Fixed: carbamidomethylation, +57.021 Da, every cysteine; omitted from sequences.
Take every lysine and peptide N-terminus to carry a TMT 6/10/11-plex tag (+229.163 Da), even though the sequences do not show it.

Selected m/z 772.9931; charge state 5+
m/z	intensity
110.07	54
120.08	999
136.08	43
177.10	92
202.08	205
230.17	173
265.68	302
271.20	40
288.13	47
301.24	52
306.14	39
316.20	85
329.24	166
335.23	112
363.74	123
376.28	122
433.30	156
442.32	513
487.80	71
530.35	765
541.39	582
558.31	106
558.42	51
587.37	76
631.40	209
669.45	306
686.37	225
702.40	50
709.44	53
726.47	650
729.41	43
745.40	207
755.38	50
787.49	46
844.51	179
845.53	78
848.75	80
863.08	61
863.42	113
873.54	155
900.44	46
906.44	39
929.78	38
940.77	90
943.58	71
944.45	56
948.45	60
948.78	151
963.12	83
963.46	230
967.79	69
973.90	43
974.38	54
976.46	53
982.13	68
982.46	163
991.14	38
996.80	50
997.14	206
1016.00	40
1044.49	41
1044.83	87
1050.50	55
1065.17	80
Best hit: VIVQGFTGNEGTFHAGQMIEYGTNVVGGVTPGK plus a calcium ion in place of two protons (+37.947 Da), site not determined (40%); alternatively something else (60%)
Observed mass: 3859.929 Da
Peak identities:
120.08 → imm(F)
530.35 → y3
726.47 → b5
541.39 → b3
442.32 → b2
669.45 → b4
265.68 → y3^2+
963.46 → y26^3+ isotope
631.40 → y4
844.51 → y7
230.17 → cleaved tag
329.24 → b1
433.30 → y2
873.54 → b6
376.28 → y1
863.42 → y23^3+ isotope
316.20 → y4^2+
963.12 → y26^3+
943.58 → y8
863.08 → y23^3+
110.07 → imm(H)
709.44 → b5-NH3
301.24 → a1
996.80 → y27^3+
288.13 → GFT-H2O internal
787.49 → y6
136.08 → imm(Y)
306.14 → GFT internal

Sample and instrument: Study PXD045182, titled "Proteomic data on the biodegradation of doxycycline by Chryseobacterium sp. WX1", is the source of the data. Organism(s): Chryseobacterium sp. P567. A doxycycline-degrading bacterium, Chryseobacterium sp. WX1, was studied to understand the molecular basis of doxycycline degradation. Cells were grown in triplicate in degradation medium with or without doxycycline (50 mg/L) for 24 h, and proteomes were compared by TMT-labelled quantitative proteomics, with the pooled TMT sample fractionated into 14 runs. Experimental condition: strain: WX1; material: cells; time: 24 h; medium: doxycycline degradation medium. Proteins were subjected to digestion with trypsin. Instrument: Orbitrap Exploris 480, HCD.